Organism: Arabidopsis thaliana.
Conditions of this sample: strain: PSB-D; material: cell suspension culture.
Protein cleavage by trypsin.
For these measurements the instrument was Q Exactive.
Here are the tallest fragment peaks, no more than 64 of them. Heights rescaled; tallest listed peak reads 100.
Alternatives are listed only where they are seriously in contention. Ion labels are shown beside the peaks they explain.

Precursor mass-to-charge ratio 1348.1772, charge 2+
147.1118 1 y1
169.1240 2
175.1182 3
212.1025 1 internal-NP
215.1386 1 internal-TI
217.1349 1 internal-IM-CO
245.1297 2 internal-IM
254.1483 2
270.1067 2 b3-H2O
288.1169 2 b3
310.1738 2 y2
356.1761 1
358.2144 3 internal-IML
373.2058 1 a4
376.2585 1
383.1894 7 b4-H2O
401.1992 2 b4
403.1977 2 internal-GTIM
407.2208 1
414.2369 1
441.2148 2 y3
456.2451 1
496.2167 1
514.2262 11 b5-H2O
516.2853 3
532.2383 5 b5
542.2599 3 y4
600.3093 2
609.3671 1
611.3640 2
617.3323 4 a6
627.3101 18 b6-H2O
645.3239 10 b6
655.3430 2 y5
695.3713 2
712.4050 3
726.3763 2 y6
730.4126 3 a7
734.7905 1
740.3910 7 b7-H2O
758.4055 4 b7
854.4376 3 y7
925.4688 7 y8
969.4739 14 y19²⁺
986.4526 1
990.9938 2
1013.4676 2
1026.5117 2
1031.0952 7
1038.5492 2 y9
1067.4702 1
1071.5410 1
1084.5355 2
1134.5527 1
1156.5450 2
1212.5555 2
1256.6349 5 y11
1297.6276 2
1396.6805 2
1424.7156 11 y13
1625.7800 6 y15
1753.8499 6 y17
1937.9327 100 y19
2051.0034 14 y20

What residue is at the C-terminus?
That is lysine (K).

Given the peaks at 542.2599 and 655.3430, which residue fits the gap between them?
gap=113.0831; residue=leucine or isoleucine (L/I); residue mass=113.0841

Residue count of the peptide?
The peptide is 26 residues long.

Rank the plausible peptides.
EGTIMLLPSGASNPASMIAQALTMYK
Confidence in the match: firm

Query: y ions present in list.
y1, y2, y3, y4, y5, y6, y7, y8, y9, y11, y13, y15, y17, y19 and y20.